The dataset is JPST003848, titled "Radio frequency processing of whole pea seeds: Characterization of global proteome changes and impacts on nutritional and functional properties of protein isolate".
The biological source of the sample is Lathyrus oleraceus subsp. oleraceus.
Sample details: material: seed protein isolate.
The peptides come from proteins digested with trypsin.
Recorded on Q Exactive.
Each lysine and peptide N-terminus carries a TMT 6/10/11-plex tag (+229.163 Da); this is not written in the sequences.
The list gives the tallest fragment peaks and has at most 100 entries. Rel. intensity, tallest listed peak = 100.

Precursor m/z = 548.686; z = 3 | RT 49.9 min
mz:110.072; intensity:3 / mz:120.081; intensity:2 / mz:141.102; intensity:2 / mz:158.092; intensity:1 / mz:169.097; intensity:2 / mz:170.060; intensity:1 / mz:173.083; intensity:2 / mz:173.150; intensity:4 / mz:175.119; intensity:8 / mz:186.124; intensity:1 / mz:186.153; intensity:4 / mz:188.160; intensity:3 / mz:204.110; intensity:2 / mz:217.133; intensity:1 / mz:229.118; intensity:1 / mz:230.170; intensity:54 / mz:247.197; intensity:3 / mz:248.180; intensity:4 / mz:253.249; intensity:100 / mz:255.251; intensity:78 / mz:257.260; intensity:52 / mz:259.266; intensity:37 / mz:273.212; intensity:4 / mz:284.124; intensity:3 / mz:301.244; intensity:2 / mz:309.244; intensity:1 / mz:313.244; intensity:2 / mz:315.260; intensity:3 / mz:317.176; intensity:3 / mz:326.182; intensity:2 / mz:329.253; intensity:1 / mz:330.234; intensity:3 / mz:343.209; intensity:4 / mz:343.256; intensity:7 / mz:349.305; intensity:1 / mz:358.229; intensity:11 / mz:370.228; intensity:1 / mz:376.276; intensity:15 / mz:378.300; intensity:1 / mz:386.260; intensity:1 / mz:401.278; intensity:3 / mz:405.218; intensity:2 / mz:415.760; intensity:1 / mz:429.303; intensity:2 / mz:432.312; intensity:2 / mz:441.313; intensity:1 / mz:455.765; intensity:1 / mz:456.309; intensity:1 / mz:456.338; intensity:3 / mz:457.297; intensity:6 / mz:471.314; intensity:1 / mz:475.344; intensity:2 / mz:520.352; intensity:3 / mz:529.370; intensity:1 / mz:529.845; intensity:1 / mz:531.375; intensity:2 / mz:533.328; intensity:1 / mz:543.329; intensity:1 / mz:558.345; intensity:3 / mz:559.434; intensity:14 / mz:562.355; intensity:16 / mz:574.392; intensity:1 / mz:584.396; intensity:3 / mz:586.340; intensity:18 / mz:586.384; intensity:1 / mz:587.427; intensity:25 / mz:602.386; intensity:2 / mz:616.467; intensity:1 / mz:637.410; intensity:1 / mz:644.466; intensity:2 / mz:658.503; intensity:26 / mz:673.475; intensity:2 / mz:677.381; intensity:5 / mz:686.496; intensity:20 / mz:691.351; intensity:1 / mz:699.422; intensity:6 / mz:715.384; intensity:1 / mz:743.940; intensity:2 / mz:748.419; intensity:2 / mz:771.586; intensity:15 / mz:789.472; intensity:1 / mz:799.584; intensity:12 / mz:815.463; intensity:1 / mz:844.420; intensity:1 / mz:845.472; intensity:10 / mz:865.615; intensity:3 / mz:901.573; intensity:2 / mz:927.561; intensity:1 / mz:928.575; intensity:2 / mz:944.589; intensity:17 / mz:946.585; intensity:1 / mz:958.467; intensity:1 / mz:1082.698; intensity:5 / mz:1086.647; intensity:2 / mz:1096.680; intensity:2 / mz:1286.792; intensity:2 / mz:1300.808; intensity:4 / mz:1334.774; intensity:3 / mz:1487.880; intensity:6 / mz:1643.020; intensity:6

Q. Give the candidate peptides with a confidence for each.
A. KVLPADWK
Posterior probability: 99%

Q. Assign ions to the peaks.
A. {"230.170": "cleaved tag", "284.124": "int(PAD)", "376.276": "y1", "559.434": "a1", "562.355": "y2", "587.427": "b1", "658.503": "a2", "677.381": "y3", "686.496": "b2", "748.419": "y4", "771.586": "a3", "799.584": "b3", "845.472": "y5", "1082.698": "b6"}
Likely also present: QVEIPFKPAR, charge 3, m/z 548.34; its peaks: y1 175.119, y3 343.209, b2 457.297, b3 586.340, b4 699.422, y6 944.589, b7 1300.808